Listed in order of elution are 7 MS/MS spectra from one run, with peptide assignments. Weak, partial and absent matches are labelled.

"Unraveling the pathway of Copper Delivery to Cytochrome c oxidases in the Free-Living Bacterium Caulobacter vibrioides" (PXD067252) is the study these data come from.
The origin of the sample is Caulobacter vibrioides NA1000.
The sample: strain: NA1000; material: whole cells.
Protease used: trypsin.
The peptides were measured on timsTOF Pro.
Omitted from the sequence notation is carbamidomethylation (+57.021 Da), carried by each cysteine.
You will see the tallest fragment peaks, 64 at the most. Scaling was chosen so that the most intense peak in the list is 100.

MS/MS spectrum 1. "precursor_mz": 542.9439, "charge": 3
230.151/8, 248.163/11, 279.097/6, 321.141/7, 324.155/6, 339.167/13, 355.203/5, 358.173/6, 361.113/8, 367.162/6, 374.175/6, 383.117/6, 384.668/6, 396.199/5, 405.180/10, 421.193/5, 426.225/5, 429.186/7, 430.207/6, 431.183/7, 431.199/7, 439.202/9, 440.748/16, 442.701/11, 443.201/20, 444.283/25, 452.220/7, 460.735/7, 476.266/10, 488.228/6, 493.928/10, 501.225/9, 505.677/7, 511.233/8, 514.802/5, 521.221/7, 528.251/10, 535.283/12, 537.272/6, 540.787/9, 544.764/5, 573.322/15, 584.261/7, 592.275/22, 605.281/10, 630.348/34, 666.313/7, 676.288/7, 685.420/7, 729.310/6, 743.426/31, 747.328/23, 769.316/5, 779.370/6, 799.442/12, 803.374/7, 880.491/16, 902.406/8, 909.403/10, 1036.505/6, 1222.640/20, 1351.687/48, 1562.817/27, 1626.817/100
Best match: M[Oxidation]KEAAEAHLGEPVTK (near certain, 99%)
Modified residues: oxidation on M1
Organism: Caulobacter vibrioides
Precursor neutral mass: 1625.810 Da
Fragment assignments: y2 248.163; y4 444.283; y5 573.322; y6 630.348; y7 743.426; y8 880.491; y8²⁺ 440.748; y9²⁺ 476.266; y10²⁺ 540.787; y12 1222.640; y13 1351.687; y14³⁺ 493.928; b3 405.180; b6 676.288; b7 747.328; b7²⁺ 374.175; b8²⁺ 442.701; b11²⁺ 592.275; y2-H2O 230.151; b10-H2O 1036.505; p-NH3³⁺ 537.272; p 1626.817

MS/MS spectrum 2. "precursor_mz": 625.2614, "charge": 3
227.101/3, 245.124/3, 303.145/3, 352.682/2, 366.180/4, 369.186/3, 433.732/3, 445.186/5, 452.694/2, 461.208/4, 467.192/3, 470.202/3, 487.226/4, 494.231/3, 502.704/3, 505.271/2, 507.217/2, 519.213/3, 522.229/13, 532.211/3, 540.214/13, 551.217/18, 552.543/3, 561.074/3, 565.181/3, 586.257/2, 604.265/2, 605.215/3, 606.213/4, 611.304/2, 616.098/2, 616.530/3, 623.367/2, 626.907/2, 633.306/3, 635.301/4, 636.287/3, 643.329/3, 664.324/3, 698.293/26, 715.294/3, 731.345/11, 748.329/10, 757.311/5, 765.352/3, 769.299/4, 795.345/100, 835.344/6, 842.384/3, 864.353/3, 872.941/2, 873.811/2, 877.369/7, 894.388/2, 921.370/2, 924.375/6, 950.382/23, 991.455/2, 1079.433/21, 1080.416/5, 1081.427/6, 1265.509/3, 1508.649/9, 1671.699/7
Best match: SDYRPSEDEPFM[Oxidation]NDR (near certain, 99%)
Modified residues: oxidation on M12
Organism: Caulobacter vibrioides
Precursor neutral mass: 1872.762 Da
Fragment assignments: y4 551.217; y5 698.293; y6 795.345; y7 924.375; y12 1508.649; y13 1671.699; b4 522.229; b7 835.344; b8 950.382; b9 1079.433; b9²⁺ 540.214; y4-CH4SO 487.226; y6-CH4SO 731.345; b8-NH3²⁺ 467.192; a4 494.231; internal EP 227.101

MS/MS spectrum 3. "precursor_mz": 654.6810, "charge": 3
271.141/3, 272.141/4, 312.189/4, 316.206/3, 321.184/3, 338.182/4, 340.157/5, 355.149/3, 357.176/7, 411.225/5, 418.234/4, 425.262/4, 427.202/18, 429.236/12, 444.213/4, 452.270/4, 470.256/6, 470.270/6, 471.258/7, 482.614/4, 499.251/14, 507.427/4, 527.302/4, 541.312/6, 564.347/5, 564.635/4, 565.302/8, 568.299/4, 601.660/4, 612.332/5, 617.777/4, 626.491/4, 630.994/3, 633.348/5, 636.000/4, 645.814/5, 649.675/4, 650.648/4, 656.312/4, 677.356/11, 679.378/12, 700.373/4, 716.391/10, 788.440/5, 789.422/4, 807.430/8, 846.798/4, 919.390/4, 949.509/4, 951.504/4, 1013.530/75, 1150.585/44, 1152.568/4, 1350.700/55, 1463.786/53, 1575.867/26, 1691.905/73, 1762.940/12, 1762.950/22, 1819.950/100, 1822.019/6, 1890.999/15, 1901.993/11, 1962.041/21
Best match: AAGADLISIHPEAGPHLHR (toss-up, 50%); else AAGADIISIHPEAGPHLHR (toss-up, 50%)
The I/L forms fit the peaks equally well.
Precursor neutral mass: 1961.021 Da
Fragment assignments (top candidate): y3 425.262; y6 716.391; y9 1013.530; y10 1150.585; y12 1350.700; y13 1463.786; y15 1691.905; y16 1762.940; y17 1819.950; y18 1890.999; b4 271.141; b6 499.251; b7 612.332; b10 949.509; a6 471.258; p 1962.041; internal SIH 338.182; internal GADL 357.176; internal DLIS 429.236

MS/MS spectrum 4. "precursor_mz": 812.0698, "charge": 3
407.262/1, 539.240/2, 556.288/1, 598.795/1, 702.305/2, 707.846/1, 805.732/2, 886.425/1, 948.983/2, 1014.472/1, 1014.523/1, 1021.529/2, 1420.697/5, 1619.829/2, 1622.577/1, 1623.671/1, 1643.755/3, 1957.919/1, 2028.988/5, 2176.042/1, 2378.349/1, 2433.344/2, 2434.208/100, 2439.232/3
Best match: LGACHYLAKPSNTDDIEAAFLK (very likely, 90%)
Modified residues: only the fixed ones
Organism: Caulobacter vibrioides
Precursor neutral mass: 2433.188 Da
Fragment assignments: y3 407.262; y9 1021.529; y13 1420.697; y15 1619.829; b5 539.240; b6 702.305; b8 886.425; b9 1014.523; b10²⁺ 556.288; b15 1643.755; b19²⁺ 1014.472; y19-NH3 2176.042; p 2434.208

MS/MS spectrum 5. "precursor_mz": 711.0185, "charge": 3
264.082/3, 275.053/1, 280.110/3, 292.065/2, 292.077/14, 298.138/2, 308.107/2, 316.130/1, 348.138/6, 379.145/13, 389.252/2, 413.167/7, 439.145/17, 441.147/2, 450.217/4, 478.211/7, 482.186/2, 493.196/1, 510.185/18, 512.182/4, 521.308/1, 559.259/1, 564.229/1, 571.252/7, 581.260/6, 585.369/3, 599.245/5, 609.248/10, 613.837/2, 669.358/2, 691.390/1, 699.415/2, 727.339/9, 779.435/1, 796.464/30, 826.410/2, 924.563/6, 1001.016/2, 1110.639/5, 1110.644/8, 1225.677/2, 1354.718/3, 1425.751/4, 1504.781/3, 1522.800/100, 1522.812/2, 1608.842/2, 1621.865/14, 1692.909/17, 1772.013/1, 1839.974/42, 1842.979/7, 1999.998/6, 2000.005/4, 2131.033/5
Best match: MCFAVPAEDWKPNPVLTR (near certain, 99%)
Modified residues: only the fixed ones
Organism: Caulobacter vibrioides
Precursor neutral mass: 2130.034 Da
Fragment assignments: y3 389.252; y5 585.369; y6 699.415; y7 796.464; y8 924.563; y9 1110.644; y10 1225.677; y11 1354.718; y12 1425.751; y13 1522.800; y14 1621.865; y15 1692.909; y16 1839.974; y17 2000.005; b2 292.077; b3 439.145; b4 510.185; b5 609.248; y7-NH3 779.435; y13-H2O 1504.781; a2 264.082; a4 482.186; a5 581.260; p 2131.033; internal CF-CO 280.110; internal PAE 298.138; internal CF 308.107; internal CFA 379.145; internal PAED 413.167; internal CFAV 478.211; internal PNPVL 521.308; internal PAEDW 599.245; internal PAEDWK 727.339

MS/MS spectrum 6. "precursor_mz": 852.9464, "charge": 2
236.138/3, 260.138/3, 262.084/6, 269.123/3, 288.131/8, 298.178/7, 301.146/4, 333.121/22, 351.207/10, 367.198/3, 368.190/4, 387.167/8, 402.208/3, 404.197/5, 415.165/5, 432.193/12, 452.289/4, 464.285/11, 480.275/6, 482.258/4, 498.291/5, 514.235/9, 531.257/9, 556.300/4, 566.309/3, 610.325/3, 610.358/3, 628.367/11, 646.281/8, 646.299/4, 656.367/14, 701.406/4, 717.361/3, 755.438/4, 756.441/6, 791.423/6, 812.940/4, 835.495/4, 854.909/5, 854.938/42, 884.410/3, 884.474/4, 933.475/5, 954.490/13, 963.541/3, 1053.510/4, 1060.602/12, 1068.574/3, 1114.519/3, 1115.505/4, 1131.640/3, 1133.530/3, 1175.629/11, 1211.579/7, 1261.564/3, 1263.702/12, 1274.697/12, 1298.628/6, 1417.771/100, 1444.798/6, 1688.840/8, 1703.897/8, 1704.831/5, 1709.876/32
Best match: TWPGPVIYYPSSPLK (very likely, 90%)
Modified residues: none
Organism: Caulobacter vibrioides
Precursor neutral mass: 1703.878 Da
Fragment assignments: y6 628.367; y7 791.423; y8 954.490; y11 1263.702; y13 1417.771; b2 288.131; y6-H2O 610.358; a2 260.138; internal SPL 298.178; internal PGPVI 464.285; internal PSSPL 482.258

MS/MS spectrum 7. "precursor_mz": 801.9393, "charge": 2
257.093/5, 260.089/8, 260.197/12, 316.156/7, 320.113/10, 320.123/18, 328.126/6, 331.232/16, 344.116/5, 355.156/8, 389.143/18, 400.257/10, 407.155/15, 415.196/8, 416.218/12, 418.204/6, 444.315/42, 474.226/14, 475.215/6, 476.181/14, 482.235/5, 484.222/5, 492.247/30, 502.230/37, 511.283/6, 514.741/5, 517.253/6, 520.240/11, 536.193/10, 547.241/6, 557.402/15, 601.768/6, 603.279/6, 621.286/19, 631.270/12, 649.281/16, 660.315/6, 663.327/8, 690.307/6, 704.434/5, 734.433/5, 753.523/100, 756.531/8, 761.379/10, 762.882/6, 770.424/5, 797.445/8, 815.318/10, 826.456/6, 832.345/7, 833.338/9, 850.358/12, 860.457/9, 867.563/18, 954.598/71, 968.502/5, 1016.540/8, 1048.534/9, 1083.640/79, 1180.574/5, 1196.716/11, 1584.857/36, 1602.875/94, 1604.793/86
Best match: FGDSIESNPVILALK (near certain, 99%)
Modified residues: none
Organism: Caulobacter vibrioides
Precursor neutral mass: 1601.864 Da
Fragment assignments: y2 260.197; y3 331.232; y4 444.315; y5 557.402; y7 753.523; y8 867.563; y9 954.598; y10 1083.640; y11 1196.716; b3 320.123; b4 407.155; b5 520.240; b6 649.281; b8 850.358; b4-H2O 389.143; b5-H2O 502.230; b6-H2O 631.270; b8-H2O 832.345; b8-NH3 833.338; a5 492.247; a6 621.286; p 1602.875; internal GDS 260.089